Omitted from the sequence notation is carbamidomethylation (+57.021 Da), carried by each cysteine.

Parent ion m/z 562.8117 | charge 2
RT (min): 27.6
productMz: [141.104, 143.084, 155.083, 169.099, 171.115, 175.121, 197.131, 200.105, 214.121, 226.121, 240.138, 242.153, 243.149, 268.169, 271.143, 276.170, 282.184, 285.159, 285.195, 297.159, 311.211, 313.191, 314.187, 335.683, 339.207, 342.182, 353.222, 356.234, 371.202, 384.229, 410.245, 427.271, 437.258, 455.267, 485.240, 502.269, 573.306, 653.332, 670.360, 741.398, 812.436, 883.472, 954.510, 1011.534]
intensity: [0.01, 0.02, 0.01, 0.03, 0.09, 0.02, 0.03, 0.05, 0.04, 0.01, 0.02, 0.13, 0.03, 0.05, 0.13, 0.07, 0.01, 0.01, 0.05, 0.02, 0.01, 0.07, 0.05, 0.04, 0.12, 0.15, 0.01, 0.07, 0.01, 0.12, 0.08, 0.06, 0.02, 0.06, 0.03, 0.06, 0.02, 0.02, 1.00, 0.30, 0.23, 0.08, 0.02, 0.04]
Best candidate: LGAAAAPAPETR
Confidence: very strong
Modifications: none
Molecular formula: C48H81N15O16
Calculated mass: 1123.5986 Da
Error: +9.1 ppm
Protein match: Ras-related protein Rab-32 (RAB32, Q13637)
Precursor neutral mass: 1123.609 Da
Marked peaks: [(175.12, "y1 +R"), (276.17, "y2 +T"), (502.27, "y4 +PE"), (573.31, "y5 +A"), (670.36, "y6 +P"), (335.68, "y6 2+"), (741.40, "y7 +A"), (371.20, "y7 2+"), (812.44, "y8 +A"), (883.47, "y9 +A"), (954.51, "y10 +A"), (1011.53, "y11 +G"), (171.12, "b2 +LG"), (242.15, "b3 +A"), (313.19, "b4 +A"), (384.23, "b5 +A"), (455.27, "b6 +A"), (485.24, "y4-NH3"), (653.33, "y6-NH3"), (437.26, "b6-H2O"), (285.20, "a4"), (356.23, "a5"), (427.27, "a6"), (141.10, "int(AP-CO)"), (143.08, "int(AA)"), (169.10, "int(AP)"), (200.11, "int(GAA)"), (214.12, "int(AAA)"), (240.14, "int(AAP)"), (271.14, "int(GAAA)"), (285.16, "int(AAAA)")]

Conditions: The sample analysed here came from Homo sapiens. Which fragmentation method? HCD.